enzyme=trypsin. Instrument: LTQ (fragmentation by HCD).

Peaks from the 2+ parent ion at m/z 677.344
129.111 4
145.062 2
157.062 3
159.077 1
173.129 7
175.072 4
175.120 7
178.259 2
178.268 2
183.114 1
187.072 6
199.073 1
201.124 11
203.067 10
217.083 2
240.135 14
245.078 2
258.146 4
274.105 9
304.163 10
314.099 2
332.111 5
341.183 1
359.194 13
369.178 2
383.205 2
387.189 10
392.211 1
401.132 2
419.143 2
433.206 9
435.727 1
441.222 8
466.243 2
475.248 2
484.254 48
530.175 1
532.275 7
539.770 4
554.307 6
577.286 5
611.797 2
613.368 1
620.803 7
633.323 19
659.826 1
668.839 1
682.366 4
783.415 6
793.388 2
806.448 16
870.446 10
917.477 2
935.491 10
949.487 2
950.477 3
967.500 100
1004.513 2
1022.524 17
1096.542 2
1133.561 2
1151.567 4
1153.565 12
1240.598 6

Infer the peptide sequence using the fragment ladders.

Converting the precursor at m/z 677.344 (2+) to neutral mass gives 1352.673 Da.

Beginning at water plus a proton (19.018), read the y ions from the C-terminus:
y1 175.120: +156.102 = R
y2 304.163: +129.043 = E
y3 441.222: +137.059 = H
y4 554.307: +113.085 = L/I
y5 682.366: +128.059 = Q
y6 783.415: +101.049 = T
y7 870.446: +87.031 = S
y8 967.500: +97.054 = P
y9 1096.542: +129.042 = E
y10 1153.565: +57.023 = G
y11 1240.598: +87.033 = S
Intact peptide (MH+) less the final y ion: 113.08 = L/I

b series read N-terminus first; origin at a proton (1.007):
b2 201.124: +200.117 = perhaps L/I + S, or T + V (order unknown)
b3 258.146: +57.022 = G
b4 387.189: +129.043 = E

For the matched peptide, LSGEPSTQLHER, the calculated mass is 1352.668 Da. The mass differences alone cannot distinguish L from I.

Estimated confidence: 99%
Fragment matches:
ion	m/z
int. SG	145.062
int. GE-CO	159.077
a2	173.129
y1	175.120
b2-H2O	183.114
int. GE	187.072
b2	201.124
b3-H2O	240.135
b3	258.146
int. SGE	274.105
y2	304.163
a4	359.194
b4-H2O	369.178
y6-H2O++	383.205
b4	387.189
y6++	392.211
y7++	435.727
y3	441.222
y8-H2O++	475.248
y8++	484.254
y9-H2O++	539.770
y4	554.307
y10++	577.286
y11-H2O++	611.797
y11++	620.803
y5	682.366
y6	783.415
y7	870.446
y8-H2O	949.487
y8-NH3	950.477
y8	967.500
y9	1096.542
y10	1153.565
y11	1240.598